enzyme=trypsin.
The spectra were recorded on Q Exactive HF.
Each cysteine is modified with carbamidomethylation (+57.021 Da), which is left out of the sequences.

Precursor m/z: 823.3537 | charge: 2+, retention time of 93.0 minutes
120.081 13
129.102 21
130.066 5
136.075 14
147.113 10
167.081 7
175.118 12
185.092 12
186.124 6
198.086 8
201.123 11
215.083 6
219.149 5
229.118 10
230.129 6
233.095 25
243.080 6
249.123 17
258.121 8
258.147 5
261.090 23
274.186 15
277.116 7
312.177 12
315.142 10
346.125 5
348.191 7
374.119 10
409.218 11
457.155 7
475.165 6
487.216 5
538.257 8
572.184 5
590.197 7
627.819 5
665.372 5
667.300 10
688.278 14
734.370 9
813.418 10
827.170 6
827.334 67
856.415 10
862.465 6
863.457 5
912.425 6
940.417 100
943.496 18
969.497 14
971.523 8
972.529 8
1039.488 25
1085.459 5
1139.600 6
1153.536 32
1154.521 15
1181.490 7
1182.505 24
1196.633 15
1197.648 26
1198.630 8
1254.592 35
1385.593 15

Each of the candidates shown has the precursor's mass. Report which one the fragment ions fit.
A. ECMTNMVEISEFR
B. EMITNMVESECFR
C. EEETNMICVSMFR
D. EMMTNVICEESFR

It's D: EMMTNVICEESFR. Totals of matched b and y ions: 2 for A, 4 for B, 2 for C and 10 for D.

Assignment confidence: very high
Peak identities: [(940.417, "y7"), (827.334, "y6"), (1254.592, "y10"), (1153.536, "y9"), (1039.488, "y8"), (233.095, "a2"), (261.090, "b2"), (688.278, "b6-H2O"), (120.081, "Imm-F"), (175.118, "y1"), (409.218, "y3"), (374.119, "b3-H2O"), (667.300, "y5"), (538.257, "y4"), (590.197, "b5-NH3"), (475.165, "b4-H2O"), (243.080, "b2-H2O"), (346.125, "internal EES")]